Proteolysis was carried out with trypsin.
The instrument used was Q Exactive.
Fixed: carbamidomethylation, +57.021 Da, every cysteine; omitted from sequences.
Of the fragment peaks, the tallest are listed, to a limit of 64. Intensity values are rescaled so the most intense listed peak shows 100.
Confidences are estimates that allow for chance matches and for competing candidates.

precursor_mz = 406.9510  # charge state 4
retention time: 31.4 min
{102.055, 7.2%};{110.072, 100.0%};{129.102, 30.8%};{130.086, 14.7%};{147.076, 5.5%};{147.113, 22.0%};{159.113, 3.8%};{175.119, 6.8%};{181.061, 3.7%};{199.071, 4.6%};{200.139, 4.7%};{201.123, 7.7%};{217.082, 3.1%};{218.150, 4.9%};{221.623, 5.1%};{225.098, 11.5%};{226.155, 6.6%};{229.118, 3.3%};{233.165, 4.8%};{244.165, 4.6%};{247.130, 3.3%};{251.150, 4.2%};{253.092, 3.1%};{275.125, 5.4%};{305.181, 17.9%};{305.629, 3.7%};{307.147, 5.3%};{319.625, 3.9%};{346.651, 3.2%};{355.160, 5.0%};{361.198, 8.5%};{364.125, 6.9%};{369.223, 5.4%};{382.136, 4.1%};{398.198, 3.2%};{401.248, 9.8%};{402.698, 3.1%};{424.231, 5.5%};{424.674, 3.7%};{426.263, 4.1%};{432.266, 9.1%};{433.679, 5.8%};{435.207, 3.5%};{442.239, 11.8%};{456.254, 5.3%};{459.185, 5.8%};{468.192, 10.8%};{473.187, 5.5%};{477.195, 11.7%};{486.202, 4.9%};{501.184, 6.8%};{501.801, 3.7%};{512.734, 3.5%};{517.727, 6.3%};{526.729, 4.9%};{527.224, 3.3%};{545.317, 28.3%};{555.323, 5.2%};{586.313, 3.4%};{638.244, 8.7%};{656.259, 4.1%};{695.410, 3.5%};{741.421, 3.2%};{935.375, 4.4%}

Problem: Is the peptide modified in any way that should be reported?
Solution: No, none to report.

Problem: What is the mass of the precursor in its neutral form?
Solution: (m/z − 1.00728) × 4 = 1623.775 Da.

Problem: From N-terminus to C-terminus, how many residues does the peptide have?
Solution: Its length is 14 residues.

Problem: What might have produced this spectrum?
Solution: {"EDHHHVESVLHSAK": 0.99}

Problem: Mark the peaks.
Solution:
102.055 → a1
110.072 → H immonium
129.102 → y1-H2O
130.086 → y1-NH3
147.113 → y1
200.139 → y2-H2O
201.123 → y2-NH3
217.082 → a2
218.150 → y2
221.623 → y4²⁺
225.098 → internal HS
229.118 → internal VE
247.130 → internal HH-CO
251.150 → internal LH
253.092 → internal DH
275.125 → internal HH
305.181 → y3
319.625 → b5-H2O²⁺
364.125 → b3-H2O
382.136 → b3
402.698 → precursor-NH3⁴⁺
424.231 → y4-H2O
433.679 → b7-H2O²⁺
442.239 → y4
477.195 → b8-H2O²⁺
486.202 → b8²⁺
501.184 → b4-H2O
526.729 → b9-H2O²⁺
555.323 → y5
638.244 → b5-H2O
656.259 → b5
741.421 → y7

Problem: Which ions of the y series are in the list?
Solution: y1, y2, y3, y4, y5 and y7.

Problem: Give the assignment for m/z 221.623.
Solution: The ion y4²⁺ accounts for m/z 221.623: the last 4 residues (HSAK), charge 2+.